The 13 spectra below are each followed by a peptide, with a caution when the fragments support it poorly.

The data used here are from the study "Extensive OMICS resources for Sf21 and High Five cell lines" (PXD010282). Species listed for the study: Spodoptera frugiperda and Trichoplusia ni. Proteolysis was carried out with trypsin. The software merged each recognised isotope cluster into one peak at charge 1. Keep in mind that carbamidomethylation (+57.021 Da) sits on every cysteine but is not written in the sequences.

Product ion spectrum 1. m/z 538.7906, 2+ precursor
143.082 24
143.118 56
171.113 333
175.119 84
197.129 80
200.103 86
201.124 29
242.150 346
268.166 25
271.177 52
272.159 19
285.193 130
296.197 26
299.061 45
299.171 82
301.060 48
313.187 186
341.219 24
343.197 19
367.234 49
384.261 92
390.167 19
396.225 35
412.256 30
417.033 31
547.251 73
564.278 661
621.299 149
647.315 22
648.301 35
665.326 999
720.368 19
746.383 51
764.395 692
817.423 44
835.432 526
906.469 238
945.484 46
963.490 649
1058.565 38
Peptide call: LGAAVTPYER
Assignment confidence: near certain, 99%
Also possible: nothing close
Elemental formula: C48H77N13O15; Neutral mass: 1075.567 Da
Matched peaks: internal-AA = 143.082, a(2) = 143.118, b(2) = 171.113, y(1) = 175.119, internal-GAA = 200.103, internal-VT = 201.124, b(3) = 242.150, internal-AVT = 272.159, a(4) = 285.193, internal-GAAV = 299.171, b(4) = 313.187, internal-AAVT = 343.197, a(5) = 384.261, internal-PYE = 390.167, b(5) = 412.256, y(4)-NH3 = 547.251, y(4) = 564.278, y(5)-H2O = 647.315, y(5)-NH3 = 648.301, y(5) = 665.326, y(6)-H2O = 746.383, y(6) = 764.395, y(7)-H2O = 817.423, y(7) = 835.432, y(8) = 906.469, y(9)-H2O = 945.484, y(9) = 963.490

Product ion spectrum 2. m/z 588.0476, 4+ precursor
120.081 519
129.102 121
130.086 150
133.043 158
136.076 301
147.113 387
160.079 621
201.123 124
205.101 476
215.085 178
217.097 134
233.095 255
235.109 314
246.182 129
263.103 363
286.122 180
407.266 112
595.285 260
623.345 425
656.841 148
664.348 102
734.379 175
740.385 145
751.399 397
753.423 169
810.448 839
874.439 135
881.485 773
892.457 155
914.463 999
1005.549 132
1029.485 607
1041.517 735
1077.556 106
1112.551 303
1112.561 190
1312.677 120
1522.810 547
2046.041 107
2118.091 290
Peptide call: MTALGDHTPLSLACAGGHVDVVK
Assignment confidence: near certain, 99%
Also possible: nothing close
Elemental formula: C100H165N29O32S2; Neutral mass: 2348.161 Da
Matched peaks: y(1)-H2O = 129.102, y(1)-NH3 = 130.086, immonium C(cam) = 133.043, y(1) = 147.113, internal-LS = 201.123, a(2) = 205.101, b(2)-H2O = 215.085, b(2) = 233.095, y(2) = 246.182, b(3)-H2O = 286.122, y(13)^2 = 656.841, y(7) = 753.423, y(8) = 810.448, y(9) = 881.485, y(10) = 1041.517, y(11) = 1112.551, y(13) = 1312.677, y(15) = 1522.810, y(20) = 2046.041

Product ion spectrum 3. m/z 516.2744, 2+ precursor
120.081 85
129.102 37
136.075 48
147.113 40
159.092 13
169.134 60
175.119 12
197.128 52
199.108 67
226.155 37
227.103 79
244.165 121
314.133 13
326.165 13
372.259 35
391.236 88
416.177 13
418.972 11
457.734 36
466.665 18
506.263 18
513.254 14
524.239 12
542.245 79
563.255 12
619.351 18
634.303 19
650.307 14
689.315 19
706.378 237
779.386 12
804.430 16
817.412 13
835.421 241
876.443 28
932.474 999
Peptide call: VPESIDFPK
Assignment confidence: near certain, 99%
Also possible: nothing close
Elemental formula: C48H74N10O15; From protein: Isoleucine--tRNA ligase, cytoplasmic (LOC113503469, A0A7E5WKN8); Neutral mass: 1030.534 Da
Matched peaks: immonium F = 120.081, y(1)-H2O = 129.102, y(1) = 147.113, a(2) = 169.134, b(2) = 197.128, internal-PE-CO = 199.108, y(2)-H2O = 226.155, internal-PE = 227.103, y(2) = 244.165, internal-PES = 314.133, b(3) = 326.165, y(3) = 391.236, y(8)-H2O^2 = 457.734, y(4) = 506.263, internal-PESID = 542.245, y(5) = 619.351, internal-PESIDF = 689.315, y(6) = 706.378, y(7)-H2O = 817.412, y(7) = 835.421, y(8) = 932.474

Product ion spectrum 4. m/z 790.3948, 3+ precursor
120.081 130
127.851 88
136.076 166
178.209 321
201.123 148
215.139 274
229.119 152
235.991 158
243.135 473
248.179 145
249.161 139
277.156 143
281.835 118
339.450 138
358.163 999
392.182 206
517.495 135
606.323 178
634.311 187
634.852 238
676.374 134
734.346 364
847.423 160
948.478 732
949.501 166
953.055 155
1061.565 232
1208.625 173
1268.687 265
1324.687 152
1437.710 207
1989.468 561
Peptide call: LEDLYIGQNEFISLESHSFK
Assignment confidence: very likely, 90%
Also possible: nothing close
Elemental formula: C108H161N25O35; Neutral mass: 2368.163 Da
Matched peaks: immonium F = 120.081, immonium Y = 136.076, a(2) = 215.139, b(2) = 243.135, y(2)-NH3 = 277.156, b(3) = 358.163, internal-DLY = 392.182, b(5) = 634.311, y(6) = 734.346, y(7) = 847.423, y(12) = 1437.710

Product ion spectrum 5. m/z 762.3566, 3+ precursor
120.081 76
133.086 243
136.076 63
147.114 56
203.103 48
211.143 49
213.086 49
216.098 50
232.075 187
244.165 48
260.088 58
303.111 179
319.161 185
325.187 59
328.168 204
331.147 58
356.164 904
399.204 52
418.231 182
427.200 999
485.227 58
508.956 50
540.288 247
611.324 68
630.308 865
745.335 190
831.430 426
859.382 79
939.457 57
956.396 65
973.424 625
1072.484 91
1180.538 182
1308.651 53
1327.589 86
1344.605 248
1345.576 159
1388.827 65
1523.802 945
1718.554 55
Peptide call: (-17.03)-QMIALACAVGNTVNNDPDVGDK
Assignment confidence: near certain, 99%
Also possible: nothing close
Elemental formula: C94H153N27O35S2; Neutral mass: 2284.048 Da
Matched peaks: y(1) = 147.114, internal-DP = 213.086, internal-NT = 216.098, internal-AC = 232.075, internal-ACA = 303.111, y(3) = 319.161, a(3) = 328.168, b(3) = 356.164, a(4) = 399.204, y(4) = 418.231, b(4) = 427.200, b(5) = 540.288, b(6) = 611.324, y(6) = 630.308, y(7) = 745.335, y(8) = 859.382, y(9)-NH3 = 956.396, y(9) = 973.424, y(10) = 1072.484, y(13)-NH3 = 1327.589, y(13) = 1344.605

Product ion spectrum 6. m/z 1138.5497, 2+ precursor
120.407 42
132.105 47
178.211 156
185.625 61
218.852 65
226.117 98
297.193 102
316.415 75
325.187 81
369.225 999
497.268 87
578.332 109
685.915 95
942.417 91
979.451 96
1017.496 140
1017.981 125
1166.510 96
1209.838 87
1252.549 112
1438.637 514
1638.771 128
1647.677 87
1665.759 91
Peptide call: LEPGAVATVWSADSGVDHDPPR
Assignment confidence: very likely, 90%
Also possible: nothing close
Elemental formula: C99H150N28O34; From protein: Lamin-C-like (LOC113501742, A0A7E5WDM1); Neutral mass: 2275.085 Da
Matched peaks: internal-PGA = 226.117, internal-PGAV = 325.187, y(3) = 369.225, y(9) = 979.451, y(20)^2 = 1017.496, y(12) = 1252.549, y(13) = 1438.637, y(15) = 1638.771

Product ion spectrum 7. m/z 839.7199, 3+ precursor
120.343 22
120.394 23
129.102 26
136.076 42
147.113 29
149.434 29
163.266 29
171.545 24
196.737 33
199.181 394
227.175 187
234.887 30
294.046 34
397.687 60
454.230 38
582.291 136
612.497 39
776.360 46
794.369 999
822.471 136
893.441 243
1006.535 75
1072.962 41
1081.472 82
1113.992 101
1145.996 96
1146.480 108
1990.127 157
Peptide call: LLEDEQDRDM(+15.99)SYIVPDQGSYK
Assignment confidence: very likely, 90%
Also possible: nothing close
Elemental formula: C107H165N27O41S; From protein: Uncharacterized protein LOC113500911 (LOC113500911, A0A7E5WAG9); Neutral mass: 2516.138 Da
Matched peaks: y(1)-H2O = 129.102, immonium Y = 136.076, y(1) = 147.113, a(2) = 199.181, b(2) = 227.175, y(7)^2 = 397.687, y(4) = 454.230, y(5) = 582.291, y(7)-H2O = 776.360, y(7) = 794.369, y(8) = 893.441, y(9) = 1006.535, y(18)-NH3^2 = 1072.962, y(18)^2 = 1081.472, y(19)-CH4SO^2 = 1113.992, y(19)^2 = 1145.996

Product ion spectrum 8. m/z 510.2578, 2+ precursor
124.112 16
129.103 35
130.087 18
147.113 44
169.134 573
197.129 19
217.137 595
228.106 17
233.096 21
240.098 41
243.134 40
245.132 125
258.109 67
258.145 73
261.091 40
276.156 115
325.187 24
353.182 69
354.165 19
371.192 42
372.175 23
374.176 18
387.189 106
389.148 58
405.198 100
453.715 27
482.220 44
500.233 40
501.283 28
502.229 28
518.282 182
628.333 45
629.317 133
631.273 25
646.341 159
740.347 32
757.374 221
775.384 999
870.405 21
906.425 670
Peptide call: LMEQLEEK
Assignment confidence: near certain, 99%
Also possible: nothing close
Elemental formula: C43H74N10O16S; Neutral mass: 1018.501 Da
Matched peaks: y(1)-H2O = 129.103, y(1)-NH3 = 130.087, y(1) = 147.113, a(2) = 217.137, internal-ME-CO = 233.096, internal-EQ-H2O = 240.098, internal-LE = 243.134, b(2) = 245.132, internal-EQ = 258.109, y(2)-H2O = 258.145, internal-ME = 261.091, y(2) = 276.156, internal-EQL-H2O = 353.182, internal-LEE-H2O = 354.165, internal-EQL = 371.192, internal-LEE = 372.175, b(3) = 374.176, y(3)-H2O = 387.189, internal-MEQ = 389.148, y(3) = 405.198, y(7)^2 = 453.715, internal-EQLE = 500.233, b(4) = 502.229, y(4) = 518.282, y(5)-H2O = 628.333, y(5)-NH3 = 629.317, y(5) = 646.341, y(6)-H2O = 757.374, y(6) = 775.384, y(7) = 906.425

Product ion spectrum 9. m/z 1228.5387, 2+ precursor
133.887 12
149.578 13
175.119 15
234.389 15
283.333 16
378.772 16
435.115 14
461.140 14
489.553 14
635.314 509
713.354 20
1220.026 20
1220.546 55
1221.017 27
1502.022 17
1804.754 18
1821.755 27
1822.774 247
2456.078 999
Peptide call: SNTGEGGENADRYLNQDPEFSR
Assignment confidence: toss-up, 60%
Also possible: nothing close
Neutral mass: 2455.063 Da
Matched peaks: y(1) = 175.119, y(5) = 635.314, prec-NH3^2 = 1220.026, b(17)-NH3 = 1804.754, b(17) = 1821.755, prec = 2456.078

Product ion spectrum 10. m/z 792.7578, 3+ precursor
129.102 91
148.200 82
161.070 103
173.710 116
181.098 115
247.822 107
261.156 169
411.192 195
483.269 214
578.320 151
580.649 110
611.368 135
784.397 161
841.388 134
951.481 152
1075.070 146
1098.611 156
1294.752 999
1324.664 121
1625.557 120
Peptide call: MPPTDAEVLQPVATTTIKPNPR
Assignment confidence: toss-up, 60%
Also possible: nothing close
Neutral mass: 2375.252 Da
Matched peaks: internal-PPTD = 411.192, y(4) = 483.269, y(5) = 611.368, b(8) = 841.388, y(10) = 1098.611, y(12) = 1294.752

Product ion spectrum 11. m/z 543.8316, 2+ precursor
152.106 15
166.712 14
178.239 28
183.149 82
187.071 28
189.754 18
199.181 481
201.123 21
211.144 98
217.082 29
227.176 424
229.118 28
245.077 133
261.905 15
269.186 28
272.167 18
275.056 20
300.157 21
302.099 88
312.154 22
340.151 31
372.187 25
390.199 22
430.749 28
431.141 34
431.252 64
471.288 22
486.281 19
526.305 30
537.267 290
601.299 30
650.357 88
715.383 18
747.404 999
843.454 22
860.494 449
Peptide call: LILPIFQDK
Assignment confidence: near certain, 99%
Also possible: nothing close
Elemental formula: C53H87N11O13; Neutral mass: 1085.649 Da
Matched peaks: internal-LP-CO = 183.149, a(2) = 199.181, internal-LP = 211.144, b(2) = 227.176, y(3)-H2O = 372.187, y(3) = 390.199, y(7)^2 = 430.749, y(4) = 537.267, internal-PIFQD = 601.299, y(5) = 650.357, y(6) = 747.404, y(7)-NH3 = 843.454, y(7) = 860.494

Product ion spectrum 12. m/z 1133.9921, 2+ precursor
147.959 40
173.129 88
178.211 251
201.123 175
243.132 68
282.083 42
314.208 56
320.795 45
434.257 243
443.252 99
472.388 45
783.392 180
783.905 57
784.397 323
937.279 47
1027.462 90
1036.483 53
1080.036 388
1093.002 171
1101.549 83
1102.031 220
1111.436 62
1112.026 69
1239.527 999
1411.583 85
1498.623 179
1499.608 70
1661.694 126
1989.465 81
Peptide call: TVLEYYSGDPDEDAYDMRK
Assignment confidence: near certain, 99%
Also possible: nothing close
Elemental formula: C98H143N23O37S; Neutral mass: 2265.970 Da
Matched peaks: a(2) = 173.129, b(2) = 201.123, b(3) = 314.208, y(3) = 434.257, b(4) = 443.252, y(6) = 783.392, y(8) = 1027.462, y(10) = 1239.527, y(12) = 1411.583, y(13) = 1498.623, y(14) = 1661.694

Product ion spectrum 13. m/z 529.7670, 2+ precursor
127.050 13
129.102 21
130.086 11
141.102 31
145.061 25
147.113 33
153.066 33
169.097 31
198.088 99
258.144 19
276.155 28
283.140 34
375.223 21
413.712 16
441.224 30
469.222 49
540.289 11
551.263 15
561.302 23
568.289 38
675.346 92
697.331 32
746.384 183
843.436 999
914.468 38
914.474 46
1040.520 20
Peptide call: GSAPANWVEK
Assignment confidence: near certain, 99%
Also possible: nothing close
Elemental formula: C47H71N13O15; Neutral mass: 1057.519 Da
Matched peaks: b(2)-H2O = 127.050, y(1)-H2O = 129.102, y(1)-NH3 = 130.086, internal-AP-CO = 141.102, b(2) = 145.061, y(1) = 147.113, internal-AP = 169.097, b(3)-H2O = 198.088, y(2)-H2O = 258.144, y(2) = 276.155, internal-PAN = 283.140, y(3) = 375.223, y(7)-NH3^2 = 413.712, internal-PANW = 469.222, y(4) = 561.302, internal-PANWV = 568.289, y(5) = 675.346, internal-PANWVE = 697.331, y(6) = 746.384, y(7) = 843.436, y(8) = 914.474